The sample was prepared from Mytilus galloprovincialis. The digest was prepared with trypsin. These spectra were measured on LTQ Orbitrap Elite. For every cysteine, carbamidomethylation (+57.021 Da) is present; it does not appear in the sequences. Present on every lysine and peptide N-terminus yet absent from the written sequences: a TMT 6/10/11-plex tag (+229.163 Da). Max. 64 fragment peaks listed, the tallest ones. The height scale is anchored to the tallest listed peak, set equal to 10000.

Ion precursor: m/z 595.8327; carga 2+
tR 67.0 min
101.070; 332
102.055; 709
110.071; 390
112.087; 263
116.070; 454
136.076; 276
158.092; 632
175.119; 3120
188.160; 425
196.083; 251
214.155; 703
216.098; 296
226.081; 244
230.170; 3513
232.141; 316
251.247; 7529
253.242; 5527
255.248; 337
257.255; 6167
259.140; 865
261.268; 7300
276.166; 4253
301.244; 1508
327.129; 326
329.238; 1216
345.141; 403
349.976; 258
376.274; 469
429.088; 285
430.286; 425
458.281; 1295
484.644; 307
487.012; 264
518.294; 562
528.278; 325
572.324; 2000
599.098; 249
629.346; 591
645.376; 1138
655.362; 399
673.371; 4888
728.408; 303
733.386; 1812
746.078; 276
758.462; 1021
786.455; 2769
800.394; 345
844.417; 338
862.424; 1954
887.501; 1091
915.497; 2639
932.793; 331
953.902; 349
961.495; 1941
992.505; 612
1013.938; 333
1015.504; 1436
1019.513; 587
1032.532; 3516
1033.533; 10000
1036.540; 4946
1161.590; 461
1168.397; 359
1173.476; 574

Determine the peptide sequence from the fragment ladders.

In neutral form, the 2+ precursor at m/z 595.8327 has a mass of 1189.651 Da.

y ions read from the C-terminal end; the starting point is water plus a proton (19.018):
y1 175.119: +156.101 = R
y2 276.166: +101.047 = T
y4 518.294: +242.128 = a gap (could be E + L/I, in either order)
y6 733.386: +215.092 = a gap (could be N + T, or Q + S, in either order)
y7 862.424: +129.038 = E
Delta mass, final y ion to intact peptide (MH+): 328.23 = V with the terminal +229.16

b series from the N-terminal end, starting value H+ (1.007):
b1 329.238: +328.231 = V with the terminal +229.16
b2 458.281: +129.043 = E
b3 572.324: +114.043 = N
b4 673.371: +101.047 = T
b5 786.455: +113.084 = L/I
b6 915.497: +129.042 = E
Last b ion to MH+ minus water: 257.15 = a gap (could be R + T, in either order)

The peptide matched here is VENTLETR; its mass is calculated as 1189.651 Da. The ladders do not distinguish L from I.

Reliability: 0.99
Matched peaks: y1 = 175.119 | y2 = 276.166 | y4 = 518.294 | y6 = 733.386 | y7 = 862.424 | b1 = 329.238 | b2 = 458.281 | b3 = 572.324 | b4 = 673.371 | b5 = 786.455 | b6 = 915.497 | y1-NH3 = 158.092 | y2-NH3 = 259.140 | y7-H2O = 844.417 | b4-H2O = 655.362 | a1 = 301.244 | a2 = 430.286 | a4 = 645.376 | a5 = 758.462 | a6 = 887.501 | internal-ENT-H2O = 327.129 | internal-ENT = 345.141 | E immonium = 102.055 | R-NH3 immonium = 112.087 | whole tag = 230.170